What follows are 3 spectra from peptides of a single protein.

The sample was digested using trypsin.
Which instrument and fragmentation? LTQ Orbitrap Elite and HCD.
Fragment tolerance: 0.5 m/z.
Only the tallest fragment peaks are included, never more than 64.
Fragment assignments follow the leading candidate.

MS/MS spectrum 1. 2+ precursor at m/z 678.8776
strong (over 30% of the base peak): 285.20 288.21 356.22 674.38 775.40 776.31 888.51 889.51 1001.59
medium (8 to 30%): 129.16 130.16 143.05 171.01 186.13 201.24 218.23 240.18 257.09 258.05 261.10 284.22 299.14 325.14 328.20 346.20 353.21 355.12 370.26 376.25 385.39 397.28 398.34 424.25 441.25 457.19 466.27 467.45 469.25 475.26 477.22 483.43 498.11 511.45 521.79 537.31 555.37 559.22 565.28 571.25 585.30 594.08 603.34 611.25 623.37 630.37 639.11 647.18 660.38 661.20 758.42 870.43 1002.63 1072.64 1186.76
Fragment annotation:
- y8, 888.51
- y7, 775.40
- y8 isotope, 889.51
- b4, 356.22
- b3, 285.20
- y6, 674.38
- y9, 1001.59
- y7 isotope, 776.31
- y5, 603.34
- b5, 469.25
- y4, 475.26
- y10, 1072.64
- y9 isotope, 1002.63
- b2, 171.01
- y1-18, 129.16
- a3, 257.09
- y11, 1186.76
- b6-17, 565.28
- a4 or y3-18, 328.20
- a2, 143.05
- y3, 346.20
- y5-18, 585.30
- y7-17, 758.42
- y2, 218.23
- y11^2+, 594.08
- a5, 441.25
Match: VANALITAQEQAK [99%]

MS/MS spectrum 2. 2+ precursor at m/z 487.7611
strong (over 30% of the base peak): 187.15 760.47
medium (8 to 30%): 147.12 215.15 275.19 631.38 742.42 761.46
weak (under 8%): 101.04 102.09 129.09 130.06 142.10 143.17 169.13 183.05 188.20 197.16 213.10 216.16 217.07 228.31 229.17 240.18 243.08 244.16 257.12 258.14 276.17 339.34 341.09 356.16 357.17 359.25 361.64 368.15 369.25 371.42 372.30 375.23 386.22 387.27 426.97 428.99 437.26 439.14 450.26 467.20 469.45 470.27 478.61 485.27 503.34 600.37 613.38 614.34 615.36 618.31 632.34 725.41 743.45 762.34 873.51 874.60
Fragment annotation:
- a2, 187.15
- y6, 760.47
- b2, 215.15
- y6 isotope, 761.46
- y5, 631.38
- y6-18, 742.42
- y1, 147.12
- y1-18, 129.09
- y2, 276.17
- y5-17, 614.34
- y4, 503.34
- y2-18, 258.14
- y3, 375.23
- y7, 873.51
- y5 isotope, 632.34
- y4-18, 485.27
- y5-18, 613.38
- y7^2+, 437.26
- y5-17 isotope, 615.36
- y7 isotope, 874.60
Match: TLEQQVEK [99%]

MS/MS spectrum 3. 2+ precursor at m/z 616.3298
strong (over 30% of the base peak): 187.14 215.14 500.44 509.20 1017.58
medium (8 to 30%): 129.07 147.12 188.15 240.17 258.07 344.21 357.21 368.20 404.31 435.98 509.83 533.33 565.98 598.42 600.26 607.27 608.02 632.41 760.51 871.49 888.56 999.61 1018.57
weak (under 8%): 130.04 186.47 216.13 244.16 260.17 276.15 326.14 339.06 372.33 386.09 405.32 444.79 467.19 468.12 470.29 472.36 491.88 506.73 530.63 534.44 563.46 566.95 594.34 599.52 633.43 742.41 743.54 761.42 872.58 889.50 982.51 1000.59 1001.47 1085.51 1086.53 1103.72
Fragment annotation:
- a2, 187.14
- y8, 1017.58
- b2, 215.14
- y8-18^2+, 500.44
- y8^2+, 509.20
- y9^2+, 565.98
- y8 isotope, 1018.57
- y7, 888.56
- y7-17, 871.49
- y6, 760.51
- y3, 404.31
- y1-18, 129.07
- b3, 344.21
- y5, 632.41
- y1, 147.12
- y4, 533.33
- prec-18^2+, 607.27
- y8-18, 999.61
- y7-18^2+, 435.98
- b5, 600.26
- y2, 276.15
- y7 isotope, 889.50
- y5 isotope, 633.43
- y7^2+, 444.79
- y6-18, 742.41
- b9, 1085.51
- y7-17 isotope, 872.58
- y6 isotope, 761.42
- b4, 472.36
- b3-18, 326.14
- y4 isotope, 534.44
- y3 isotope, 405.32
Match: TLEQQVEKEK [99%]

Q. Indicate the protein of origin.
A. DivIVA family protein (Ccel_2210, B8I4P8, Ruminiclostridium cellulolyticum).

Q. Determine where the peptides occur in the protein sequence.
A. VANALITAQEQAK (72-84), TLEQQVEK (100-107), TLEQQVEKEK (100-109).

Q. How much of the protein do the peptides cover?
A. 23 out of 146 residues (16%).